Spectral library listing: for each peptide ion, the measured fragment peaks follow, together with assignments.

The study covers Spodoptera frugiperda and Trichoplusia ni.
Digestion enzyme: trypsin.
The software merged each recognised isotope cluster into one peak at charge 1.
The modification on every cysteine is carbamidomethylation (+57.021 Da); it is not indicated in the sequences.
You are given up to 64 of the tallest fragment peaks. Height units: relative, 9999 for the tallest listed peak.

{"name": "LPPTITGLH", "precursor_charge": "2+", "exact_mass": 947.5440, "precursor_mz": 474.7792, "mz_values": [120.081,126.055,129.102,136.075,141.102,147.112,156.065,156.077,157.133,159.091,166.524,175.118,178.211,181.097,183.149,185.092,187.144,199.108,211.144,232.139,258.158,259.971,269.160,272.174,294.180,326.183,396.227,409.234,413.239,427.231,452.251,470.261,540.315,555.350,565.334,567.316,583.344,641.365,641.726,647.348,648.335,652.403,662.381,680.400,720.402,738.415,763.386,835.469], "intensity_values": [155,201,487,190,219,165,137,2197,442,163,104,255,660,140,3296,122,460,418,1578,196,111,116,190,130,417,834,121,557,149,1140,500,201,689,717,485,153,740,995,132,133,1285,234,175,531,721,9999,184,8944], "ann": ["","","","","","","","y1+","","","","","","int PT-H2O","a2+","","","int PT","b2+","","","","y2+","","","y3+","","y8-H2O++","int PTIT","y4+","","int PTITG","y5+","","","int PPTITG","int PTITGL","y6+","","","","a7+","","b7+","y7-H2O+","y7+","","y8+"]}
Est. probability: 0.99

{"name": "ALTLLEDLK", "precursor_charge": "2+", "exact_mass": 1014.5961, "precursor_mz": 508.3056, "mz_values": [120.081,122.464,127.003,129.102,136.076,147.113,157.134,169.134,178.206,178.237,178.800,185.129,187.144,213.088,215.139,244.166,257.128,260.198,353.254,490.262,504.274,617.352,705.640,730.435,813.487,831.488], "intensity_values": [858,527,578,858,777,1300,9945,769,1833,3374,787,3681,1752,4450,1479,3364,823,1815,1056,1288,1387,4892,829,3330,824,9999], "ann": ["","","","y1-H2O+","","y1+","a2+","","","","","b2+","int LT-CO","","int LT","","","y2+","","","y4+","y5+","","y6+","","y7+"]}
Est. probability: 0.99